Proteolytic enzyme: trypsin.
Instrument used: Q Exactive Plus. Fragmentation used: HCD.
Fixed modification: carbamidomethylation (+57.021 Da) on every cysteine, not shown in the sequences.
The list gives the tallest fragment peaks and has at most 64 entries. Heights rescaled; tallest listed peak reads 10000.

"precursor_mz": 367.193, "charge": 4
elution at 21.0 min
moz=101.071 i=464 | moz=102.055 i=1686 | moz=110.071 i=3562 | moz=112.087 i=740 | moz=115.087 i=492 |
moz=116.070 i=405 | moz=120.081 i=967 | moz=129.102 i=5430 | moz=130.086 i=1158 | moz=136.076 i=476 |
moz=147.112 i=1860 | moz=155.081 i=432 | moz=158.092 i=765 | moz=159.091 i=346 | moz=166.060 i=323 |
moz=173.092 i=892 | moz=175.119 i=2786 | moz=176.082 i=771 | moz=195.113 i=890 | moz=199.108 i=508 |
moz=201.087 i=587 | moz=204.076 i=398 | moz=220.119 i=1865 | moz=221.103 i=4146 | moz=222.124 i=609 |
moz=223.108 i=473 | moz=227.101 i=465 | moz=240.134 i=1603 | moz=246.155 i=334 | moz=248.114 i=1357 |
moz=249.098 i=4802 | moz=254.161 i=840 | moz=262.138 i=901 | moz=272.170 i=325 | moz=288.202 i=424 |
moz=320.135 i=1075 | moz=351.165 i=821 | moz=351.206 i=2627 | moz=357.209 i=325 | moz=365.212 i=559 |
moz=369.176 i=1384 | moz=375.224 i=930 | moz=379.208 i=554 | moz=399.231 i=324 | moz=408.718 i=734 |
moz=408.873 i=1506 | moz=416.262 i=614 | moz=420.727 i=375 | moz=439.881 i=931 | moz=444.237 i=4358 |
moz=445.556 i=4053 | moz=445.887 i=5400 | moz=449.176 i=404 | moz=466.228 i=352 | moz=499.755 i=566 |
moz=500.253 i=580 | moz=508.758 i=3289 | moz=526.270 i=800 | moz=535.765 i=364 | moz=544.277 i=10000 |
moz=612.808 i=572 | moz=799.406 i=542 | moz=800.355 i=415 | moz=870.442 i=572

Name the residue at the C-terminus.
R = arginine.

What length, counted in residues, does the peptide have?
A total of 12 residues.

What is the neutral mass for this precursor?
1464.743 Da; that is (m/z − 1.00728) times 4.

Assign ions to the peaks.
{"y1": 175.119, "y2": 288.202, "y3": 416.262, "y5^2": 351.206, "y6^2": 408.718, "y7^2": 444.237, "y8^2": 508.758, "y9^2": 544.277, "y10^2": 612.808, "y10^3": 408.873, "b3": 379.208, "y1-NH3": 158.092, "y3-NH3": 399.231, "y6-NH3": 799.406, "y7-NH3": 870.442, "y8-H2O^2": 499.755, "y9-NH3^2": 535.765, "Q immonium": 101.071, "E immonium": 102.055, "H immonium": 110.071, "R-NH3 immonium": 112.087, "y8-H2O^2 isotope": 500.253}

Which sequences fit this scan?
#1 LQHAEADREQLR: secure

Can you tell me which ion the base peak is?
m/z 544.277 is labelled y9^2, which refers to the last 9 residues (AEADREQLR), charge 2+.

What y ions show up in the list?
y1, y2, y3, y5, y6, y7, y8, y9 and y10.

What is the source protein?
Ski oncogene (SKI, P12755), residues 674 to 685.